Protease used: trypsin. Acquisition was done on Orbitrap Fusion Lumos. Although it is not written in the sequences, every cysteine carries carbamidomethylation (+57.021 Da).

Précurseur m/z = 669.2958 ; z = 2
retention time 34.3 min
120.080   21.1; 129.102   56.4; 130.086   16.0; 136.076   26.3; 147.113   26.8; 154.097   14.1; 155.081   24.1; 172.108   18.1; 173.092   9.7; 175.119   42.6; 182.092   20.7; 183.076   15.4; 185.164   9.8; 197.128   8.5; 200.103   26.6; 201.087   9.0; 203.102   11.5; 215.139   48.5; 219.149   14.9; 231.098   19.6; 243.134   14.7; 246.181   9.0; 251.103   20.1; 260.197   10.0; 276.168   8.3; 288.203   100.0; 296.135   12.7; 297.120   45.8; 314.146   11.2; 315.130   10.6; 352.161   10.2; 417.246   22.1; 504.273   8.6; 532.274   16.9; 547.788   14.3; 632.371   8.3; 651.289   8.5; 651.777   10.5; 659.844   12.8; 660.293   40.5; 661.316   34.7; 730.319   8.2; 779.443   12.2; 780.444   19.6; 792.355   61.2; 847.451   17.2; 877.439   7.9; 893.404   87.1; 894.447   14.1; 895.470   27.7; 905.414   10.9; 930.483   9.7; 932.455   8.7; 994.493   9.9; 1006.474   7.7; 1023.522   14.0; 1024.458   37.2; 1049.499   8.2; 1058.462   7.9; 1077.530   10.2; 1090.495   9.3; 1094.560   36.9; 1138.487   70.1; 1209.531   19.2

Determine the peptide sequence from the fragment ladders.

The neutral mass calculated from the precursor m/z 669.2958 and charge 2+ is 1336.577 Da.

Stepping through the y ions from the C-terminus, beginning from water plus a proton (19.018):
y1 175.119: +156.101 = R
y2 288.203: +113.084 = L/I
y3 417.246: +129.043 = E
y4 532.274: +115.028 = D
y5 661.316: +129.042 = E
y6 792.355: +131.039 = M
y7 893.404: +101.049 = T
y9 1138.487: +245.083 = a gap that could be M + N
y10 1209.531: +71.044 = A
Last y -> MH+ (whole peptide): 128.05 = Q

b ladder from the N-terminus, baseline proton = 1.007:
b2 200.103: +199.096 = a gap that could be A + Q
b3 314.146: +114.043 = N

The complement of y 893.404 lies 131.04 from b 314.146: M

The matched peptide reads QANMTMEDELR and has a calculated mass of 1336.575 Da. Telling L from I takes more than these masses.

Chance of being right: 0.99
Fragment matches: 172.108 = a(2); 175.119 = y(1); 182.092 = b(2)-H2O; 183.076 = b(2)-NH3; 200.103 = b(2); 215.139 = int EL-CO; 243.134 = int EL; 288.203 = y(2); 296.135 = b(3)-H2O; 297.120 = b(3)-NH3; 314.146 = b(3); 417.246 = y(3); 532.274 = y(4); 660.293 = precursor-H2O++; 661.316 = y(5); 792.355 = y(6); 893.404 = y(7); 1138.487 = y(9); 1209.531 = y(10)